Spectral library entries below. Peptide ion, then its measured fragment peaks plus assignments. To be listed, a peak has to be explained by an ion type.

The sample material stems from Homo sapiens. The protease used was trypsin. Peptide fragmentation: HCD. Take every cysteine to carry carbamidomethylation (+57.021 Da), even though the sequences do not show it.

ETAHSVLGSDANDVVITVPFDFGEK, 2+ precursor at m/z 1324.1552
1. 333.177; 5% y3
2. 360.153; 5% int. PFD
3. 439.193; 8% b4
4. 480.247; 18% y4
5. 508.217; 6% b5-H2O
6. 526.226; 9% b5
7. 595.275; 6% y5
8. 607.282; 12% b6-H2O
9. 625.296; 10% b6
10. 720.369; 7% b7-H2O
11. 738.377; 13% b7
12. 821.383; 6% y7-H2O
13. 839.392; 100% y7
14. 938.465; 12% y8
15. 997.454; 8% b10
16. 1039.509; 19% y9
17. 1152.584; 15% y10
18. 1251.644; 8% y11
19. 1279.567; 4% b13-H2O
20. 1297.562; 9% b13
21. 1315.143; 7% prec-H2O^2
22. 1315.646; 15% prec-NH3^2
23. 1396.632; 9% b14
24. 1495.700; 10% b15
25. 1590.754; 4% b16-H2O
26. 1608.772; 9% b16
27. 1691.846; 6% b17-H2O
28. 1692.805; 5% b17-NH3
29. 1790.899; 13% b18-H2O
30. 1808.913; 12% b18
31. 1909.920; 9% y18
32. 2023.029; 6% y19
Assignment confidence: 0.99

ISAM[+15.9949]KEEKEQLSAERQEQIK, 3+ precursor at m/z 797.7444
1. 129.102; 78% y1-H2O
2. 130.086; 28% y1-NH3
3. 147.112; 58% y1
4. 173.128; 36% a2
5. 183.112; 19% b2-H2O
6. 201.123; 36% b2
7. 254.149; 52% b3-H2O
8. 260.196; 26% y2
9. 272.159; 23% b3
10. 276.137; 17% int. M[+15.9949]K
11. 729.878; 19% y12^2
12. 731.035; 26% y18^3
13. 760.046; 50% y19^3
14. 776.408; 100% prec-CH4SO^3
15. 858.446; 50% y14^2
16. 913.962; 33% y15-H2O^2
17. 914.460; 41% y15-NH3^2
18. 922.968; 73% y15^2
19. 987.015; 71% y16^2
20. 1001.539; 17% y8
21. 1066.510; 19% b18^2
22. 1067.015; 39% b18^2+i
23. 1088.566; 57% y9
24. 1201.653; 27% y10
Assignment confidence: 0.99

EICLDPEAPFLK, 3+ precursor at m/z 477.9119
1. 102.056; 28% a1
2. 120.081; 27% immonium F
3. 129.102; 36% y1-H2O
4. 130.086; 26% y1-NH3
5. 133.043; 100% immonium C(cam)
6. 141.102; 12% int. AP-CO
7. 147.113; 38% y1
8. 169.097; 15% int. AP
9. 199.108; 23% int. PE-CO
10. 215.139; 29% a2
11. 217.133; 52% int. PF-CO
12. 225.124; 15% b2-H2O
13. 227.103; 39% int. PE
14. 242.187; 9% y2-H2O
15. 245.129; 68% int. PF
16. 246.128; 51% int. IC-CO
17. 252.662; 11% y4^2
18. 260.197; 43% y2
19. 274.122; 28% int. IC
20. 316.166; 19% int. APF
21. 358.212; 23% int. PFL
22. 385.154; 75% b3-H2O
23. 389.149; 62% int. CLD
24. 403.164; 19% b3
25. 407.269; 20% y3
26. 504.318; 63% y4
27. 575.356; 34% y5
28. 686.385; 13% y6-H2O
29. 704.396; 12% y6
30. 801.449; 14% y7
Assignment confidence: 0.99

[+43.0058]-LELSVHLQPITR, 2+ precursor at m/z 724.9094
1. 129.102; 51% a1
2. 157.096; 44% b1
3. 173.128; 22% int. LS-CO
4. 175.118; 41% y1
5. 201.122; 24% int. LS
6. 215.138; 13% int. IT
7. 243.132; 22% int. EL
8. 251.149; 13% int. HL
9. 286.139; 52% b2
10. 399.221; 21% b3
11. 432.755; 35% y7^2
12. 468.244; 29% b4-H2O
13. 486.306; 53% y4
14. 525.803; 17% y9^2
15. 582.348; 27% y10^2
16. 614.359; 55% y5
17. 716.398; 13% prec-NH3^2
18. 722.378; 21% b6
19. 727.443; 69% y6
20. 864.503; 100% y7
21. 963.562; 31% y8
22. 1050.601; 59% y9
Assignment confidence: 0.99